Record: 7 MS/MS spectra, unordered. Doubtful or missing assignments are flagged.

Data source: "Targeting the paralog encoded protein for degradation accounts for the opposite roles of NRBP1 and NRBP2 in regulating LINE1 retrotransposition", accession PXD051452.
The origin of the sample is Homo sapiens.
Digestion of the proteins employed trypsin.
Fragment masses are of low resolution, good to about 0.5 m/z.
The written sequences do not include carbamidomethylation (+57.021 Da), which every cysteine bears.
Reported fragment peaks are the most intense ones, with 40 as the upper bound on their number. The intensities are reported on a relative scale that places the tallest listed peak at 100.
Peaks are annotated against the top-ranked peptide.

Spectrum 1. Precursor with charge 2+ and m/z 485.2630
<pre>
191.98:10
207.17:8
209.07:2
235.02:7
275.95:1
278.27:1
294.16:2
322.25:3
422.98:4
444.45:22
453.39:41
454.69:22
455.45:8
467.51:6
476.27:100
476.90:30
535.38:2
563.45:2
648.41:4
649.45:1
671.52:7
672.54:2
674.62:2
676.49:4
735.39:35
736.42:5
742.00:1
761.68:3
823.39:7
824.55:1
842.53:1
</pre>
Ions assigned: [(735.39, "y(6)"), (235.02, "b(2) +[+26.0157]-AH"), (322.25, "b(3) +S"), (676.49, "b(6) +IQI"), (823.39, "b(7) +M[+15.9949]"), (207.17, "a(2)"), (476.27, "prec-H2O²⁺"), (736.42, "y(6) M+1"), (824.55, "b(7) M+1")]
Candidate: [+26.0157]-AHSIQIM[+15.9949]K (confidence 85%)
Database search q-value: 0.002
Protein match: Large ribosomal subunit protein eL20 (RPL18A, Q02543)
Protein positions: 121-128
Order not fixed by the main ion series: A1-H2, I4-I6

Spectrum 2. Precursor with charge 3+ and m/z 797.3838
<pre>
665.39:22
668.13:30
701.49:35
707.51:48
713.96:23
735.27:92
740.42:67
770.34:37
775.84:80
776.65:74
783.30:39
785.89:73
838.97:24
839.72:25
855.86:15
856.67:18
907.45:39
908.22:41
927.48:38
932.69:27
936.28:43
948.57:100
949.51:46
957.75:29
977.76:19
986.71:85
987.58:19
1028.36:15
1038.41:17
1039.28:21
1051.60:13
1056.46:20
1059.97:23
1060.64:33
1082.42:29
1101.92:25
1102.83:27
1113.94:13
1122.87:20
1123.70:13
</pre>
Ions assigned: [(665.39, "y(6)"), (668.13, "y(13)²⁺"), (838.97, "y(17)²⁺"), (907.45, "y(18)²⁺ +H"), (1082.42, "y(21)²⁺ +SYV"), (1056.46, "b(10)"), (770.34, "b(15)²⁺"), (1122.87, "b(22)²⁺"), (948.57, "y(9) or b(19)²⁺"), (1038.41, "y(20)²⁺ or b(10)-H2O")]
Candidate: [+26.0157]-NSSYVHGGLDSNGKPADAVYGQK (confidence 35%)

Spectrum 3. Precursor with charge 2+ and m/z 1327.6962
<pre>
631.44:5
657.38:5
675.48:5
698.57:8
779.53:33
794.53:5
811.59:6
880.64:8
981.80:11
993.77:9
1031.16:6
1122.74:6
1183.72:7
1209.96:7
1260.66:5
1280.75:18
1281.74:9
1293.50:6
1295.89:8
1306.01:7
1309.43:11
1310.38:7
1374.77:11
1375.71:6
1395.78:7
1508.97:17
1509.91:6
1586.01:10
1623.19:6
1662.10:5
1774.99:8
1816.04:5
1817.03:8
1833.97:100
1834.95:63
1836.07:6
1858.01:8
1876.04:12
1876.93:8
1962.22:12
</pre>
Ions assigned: [(779.53, "y(7)"), (880.64, "y(8) +T"), (993.77, "y(9) +L"), (1122.74, "y(10) +E"), (1280.75, "y(12) +AS"), (1395.78, "y(13) +D"), (698.57, "y(13)²⁺"), (1508.97, "y(14) +I"), (1833.97, "y(17) +PEV"), (1962.22, "y(18) +K"), (981.80, "y(18)²⁺"), (1374.77, "b(12)"), (1662.10, "b(15) +ASE"), (1774.99, "b(16) +L"), (1876.04, "b(17) +T"), (1816.04, "y(17)-H2O"), (1817.03, "y(17)-NH3"), (675.48, "b(6)-H2O"), (1858.01, "b(17)-H2O"), (1281.74, "y(12) M+1"), (1375.71, "b(12) M+1"), (1509.91, "y(14) M+1"), (1834.95, "y(17) M+1"), (1876.93, "b(17) M+1")]
Candidate: TFTVTE[+14.0157]KPEVIDASELTPAVTTYK (confidence 35%)

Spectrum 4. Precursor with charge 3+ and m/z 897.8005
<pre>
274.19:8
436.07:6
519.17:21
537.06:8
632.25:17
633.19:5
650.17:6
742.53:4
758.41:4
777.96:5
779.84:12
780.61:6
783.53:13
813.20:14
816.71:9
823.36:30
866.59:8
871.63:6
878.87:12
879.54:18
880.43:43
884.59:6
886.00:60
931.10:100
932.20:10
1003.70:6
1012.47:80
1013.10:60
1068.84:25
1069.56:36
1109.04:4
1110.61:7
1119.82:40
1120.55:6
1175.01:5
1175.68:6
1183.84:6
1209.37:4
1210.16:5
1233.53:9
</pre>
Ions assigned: no assignments
Candidate: not identified

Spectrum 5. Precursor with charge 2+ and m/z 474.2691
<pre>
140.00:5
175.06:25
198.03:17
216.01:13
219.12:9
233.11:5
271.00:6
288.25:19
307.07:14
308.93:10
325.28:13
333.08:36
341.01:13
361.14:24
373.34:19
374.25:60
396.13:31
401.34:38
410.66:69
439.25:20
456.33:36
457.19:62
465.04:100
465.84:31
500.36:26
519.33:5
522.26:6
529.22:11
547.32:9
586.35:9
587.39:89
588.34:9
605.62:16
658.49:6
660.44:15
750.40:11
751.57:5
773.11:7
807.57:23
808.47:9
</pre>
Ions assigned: [(175.06, "y(1) +R"), (288.25, "y(2) +I"), (401.34, "y(3) +L"), (500.36, "y(4) +V"), (587.39, "y(5) +S"), (750.40, "y(6) +Y"), (807.57, "y(7) +G"), (198.03, "b(3) +[+26.0157]-GGG"), (361.14, "b(4) +Y"), (547.32, "b(6) +SV"), (660.44, "b(7) +L"), (529.22, "b(6)-H2O"), (519.33, "a(6)"), (465.04, "prec-H2O²⁺"), (588.34, "y(5) M+1"), (751.57, "y(6) M+1"), (808.47, "y(7) M+1")]
Candidate: [+26.0157]-GGGYSVLIR (confidence 80%)

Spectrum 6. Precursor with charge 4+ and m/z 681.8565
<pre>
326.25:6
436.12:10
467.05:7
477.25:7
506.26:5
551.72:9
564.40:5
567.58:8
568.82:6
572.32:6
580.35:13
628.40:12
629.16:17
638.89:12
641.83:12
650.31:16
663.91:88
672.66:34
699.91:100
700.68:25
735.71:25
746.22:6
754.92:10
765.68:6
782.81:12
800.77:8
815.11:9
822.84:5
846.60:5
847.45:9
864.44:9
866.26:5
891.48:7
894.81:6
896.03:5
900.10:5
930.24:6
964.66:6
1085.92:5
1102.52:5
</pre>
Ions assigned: [(436.12, "y(3) +AW[+3.9949]R"), (699.91, "y(12)²⁺"), (467.05, "y(12)³⁺"), (735.71, "y(13)²⁺ +A"), (864.44, "y(15)²⁺ +EE"), (900.10, "y(16)²⁺ +A"), (964.66, "y(17)²⁺ +E"), (628.40, "b(11)²⁺"), (663.91, "b(12)²⁺ +A"), (650.31, "b(6)-H2O")]
Candidate: RLTAIIEEAEEAPGARPQLQDAW[+3.9949]R (confidence 35%)

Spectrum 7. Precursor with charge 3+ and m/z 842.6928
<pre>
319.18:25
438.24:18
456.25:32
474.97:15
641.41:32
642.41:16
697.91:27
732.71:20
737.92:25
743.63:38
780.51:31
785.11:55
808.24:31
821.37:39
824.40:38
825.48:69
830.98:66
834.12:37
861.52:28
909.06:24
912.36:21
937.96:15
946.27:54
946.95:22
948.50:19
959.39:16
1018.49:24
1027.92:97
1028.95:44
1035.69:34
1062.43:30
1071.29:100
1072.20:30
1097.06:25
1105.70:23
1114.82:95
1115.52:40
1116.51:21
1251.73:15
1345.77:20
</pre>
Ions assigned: [(319.18, "y(3) +GSR"), (456.25, "y(4) +H"), (641.41, "y(6) +GQ"), (861.52, "y(8) +GY"), (948.50, "y(9) +S"), (474.97, "y(9)²⁺"), (697.91, "y(14)²⁺"), (785.11, "y(16)²⁺ +SS"), (946.27, "y(19)²⁺ +GQH"), (1027.92, "y(20)²⁺ +Y"), (1071.29, "y(21)²⁺ +S"), (1114.82, "y(22)²⁺ +S"), (743.63, "y(22)³⁺"), (821.37, "b(8)"), (438.24, "y(4)-H2O"), (1105.70, "y(22)-H2O²⁺"), (1115.52, "b(11)-NH3"), (824.40, "b(17)-H2O²⁺"), (1018.49, "y(10)-NH3 or y(20)-H2O²⁺"), (1035.69, "y(10) or b(21)²⁺"), (642.41, "y(6) M+1"), (1116.51, "b(11)-NH3 M+1")]
Candidate: [+26.0157]-SGQSSYGQHSSGSSQSSGYGQHGSR (confidence 85%)
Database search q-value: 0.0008
Protein match: Filaggrin-2 (FLG2, Q5D862)
Order not fixed by the main ion series: S1-Q3, G7-Q8, G12-S16, G18-Y19, G20-Q21, G23-R25